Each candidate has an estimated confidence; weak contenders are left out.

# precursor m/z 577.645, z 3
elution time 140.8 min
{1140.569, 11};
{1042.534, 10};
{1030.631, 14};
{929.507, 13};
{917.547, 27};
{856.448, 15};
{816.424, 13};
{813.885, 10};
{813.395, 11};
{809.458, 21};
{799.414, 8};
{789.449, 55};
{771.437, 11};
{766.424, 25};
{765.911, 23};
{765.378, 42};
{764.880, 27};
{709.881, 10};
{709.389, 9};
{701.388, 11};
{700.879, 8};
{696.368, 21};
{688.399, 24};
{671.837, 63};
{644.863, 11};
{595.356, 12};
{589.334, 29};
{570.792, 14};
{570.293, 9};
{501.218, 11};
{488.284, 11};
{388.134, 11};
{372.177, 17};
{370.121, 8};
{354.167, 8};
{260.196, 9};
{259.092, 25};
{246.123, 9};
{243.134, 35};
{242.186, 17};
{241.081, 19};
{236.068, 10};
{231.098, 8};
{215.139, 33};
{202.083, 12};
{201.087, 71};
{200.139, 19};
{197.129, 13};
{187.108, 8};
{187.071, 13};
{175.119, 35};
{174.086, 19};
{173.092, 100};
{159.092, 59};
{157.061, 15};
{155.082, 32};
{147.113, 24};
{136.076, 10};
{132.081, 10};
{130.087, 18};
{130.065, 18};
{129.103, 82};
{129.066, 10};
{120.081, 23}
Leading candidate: AELEEELKTVTNNLK (99%)
Modifications: none | Chemical formula: C74H127N19O28 | Monoisotopic mass: 1729.9098 Da | Share of listed intensity explained: 43% | Bond coverage: 11 of 14 | Protein: Tropomyosin alpha-1 chain (TPM1, P09493) | Neutral mass: 1729.913 Da
Marked peaks:
{1140.569, 11} <unknown>;
{1042.534, 10} <unknown>;
{1030.631, 14} <y9>;
{929.507, 13} <unknown>;
{917.547, 27} <y8>;
{856.448, 15} <unknown>;
{816.424, 13} <unknown>;
{813.885, 10} <unknown>;
{813.395, 11} <unknown>;
{809.458, 21} <unknown>;
{799.414, 8} <unknown>;
{789.449, 55} <y7>;
{771.437, 11} <y7-H2O>;
{766.424, 25} <unknown>;
{765.911, 23} <y13++>;
{765.378, 42} <unknown>;
{764.880, 27} <unknown>;
{709.881, 10} <unknown>;
{709.389, 9} <y12++>;
{701.388, 11} <unknown>;
{700.879, 8} <y12-NH3++>;
{696.368, 21} <unknown>;
{688.399, 24} <y6>;
{671.837, 63} <unknown>;
{644.863, 11} <y11++>;
{595.356, 12} <unknown>;
{589.334, 29} <y5>;
{570.792, 14} <unknown>;
{570.293, 9} <unknown>;
{501.218, 11} <int. ELEE>;
{488.284, 11} <y4>;
{388.134, 11} <int. EEE>;
{372.177, 17} <int. ELE>;
{370.121, 8} <unknown>;
{354.167, 8} <int. ELE-H2O>;
{260.196, 9} <y2>;
{259.092, 25} <unknown>;
{246.123, 9} <unknown>;
{243.134, 35} <unknown>;
{242.186, 17} <y2-H2O>;
{241.081, 19} <unknown>;
{236.068, 10} <unknown>;
{231.098, 8} <unknown>;
{215.139, 33} <unknown>;
{202.083, 12} <unknown>;
{201.087, 71} <b2>;
{200.139, 19} <unknown>;
{197.129, 13} <unknown>;
{187.108, 8} <unknown>;
{187.071, 13} <unknown>;
{175.119, 35} <unknown>;
{174.086, 19} <unknown>;
{173.092, 100} <a2>;
{159.092, 59} <unknown>;
{157.061, 15} <unknown>;
{155.082, 32} <unknown>;
{147.113, 24} <y1>;
{136.076, 10} <unknown>;
{132.081, 10} <unknown>;
{130.087, 18} <y1-NH3>;
{130.065, 18} <unknown>;
{129.103, 82} <y1-H2O>;
{129.066, 10} <unknown>;
{120.081, 23} <unknown>

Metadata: Taxon: Homo sapiens. Sample conditions: material: colon mucosa biopsy; clinical group: rheumatoid arthritis, gastrointestinal healthy; method: label-free LC-MS/MS, Q Exactive Plus, positive DDA. Note that fragmentation was by HCD.